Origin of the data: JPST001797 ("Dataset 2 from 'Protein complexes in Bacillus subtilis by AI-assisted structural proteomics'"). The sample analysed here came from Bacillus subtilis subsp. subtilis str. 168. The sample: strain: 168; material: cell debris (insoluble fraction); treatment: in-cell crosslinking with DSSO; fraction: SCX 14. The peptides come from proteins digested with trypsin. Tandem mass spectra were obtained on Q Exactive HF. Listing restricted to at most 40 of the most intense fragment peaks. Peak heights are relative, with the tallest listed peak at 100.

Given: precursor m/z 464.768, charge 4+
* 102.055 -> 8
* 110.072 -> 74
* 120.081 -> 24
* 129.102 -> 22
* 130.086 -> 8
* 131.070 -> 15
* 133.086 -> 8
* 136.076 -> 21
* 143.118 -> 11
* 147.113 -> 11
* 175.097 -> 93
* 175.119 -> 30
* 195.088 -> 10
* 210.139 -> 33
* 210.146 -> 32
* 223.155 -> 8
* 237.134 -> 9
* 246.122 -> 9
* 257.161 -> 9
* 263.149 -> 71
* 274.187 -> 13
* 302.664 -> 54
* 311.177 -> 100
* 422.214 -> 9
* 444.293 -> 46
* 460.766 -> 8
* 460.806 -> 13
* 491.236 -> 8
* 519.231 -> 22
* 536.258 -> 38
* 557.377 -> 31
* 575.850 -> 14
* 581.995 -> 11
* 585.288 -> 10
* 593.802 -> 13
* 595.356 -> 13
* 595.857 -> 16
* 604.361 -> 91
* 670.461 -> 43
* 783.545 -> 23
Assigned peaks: 175.12 is y(1) | 274.19 is y(2) | 444.29 is y(4) | 557.38 is y(5) | 670.46 is y(6) | 783.55 is y(7) | 460.81 is y(8)²⁺ | 575.85 is y(10)²⁺ | 604.36 is y(11)²⁺ | 422.21 is b(4) | 536.26 is b(5) | 593.80 is b(11)²⁺ | 257.16 is y(2)-NH3 | 595.36 is y(11)-H2O²⁺ | 519.23 is b(5)-NH3 | 585.29 is b(11)-NH3²⁺ | 143.12 is a(2) | 195.09 is internal GH | 102.06 is imm. E | 110.07 is imm. H | 595.86 is y(11)-H2O²⁺+i
Leading candidate: LGHNNIGTEHILLGLVR [0.99]
Chemical formula: C82H138N26O23
Calculated mass: 1855.0428 Da
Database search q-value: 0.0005
Protein match: Negative regulator of genetic competence ClpC/MecB (clpC, P37571)
Position in protein: 24-40
Species: Bacillus subtilis
Neutral mass: 1855.043 Da
Residues the ladder does not order: L1-N4, T8-E9, G14-L15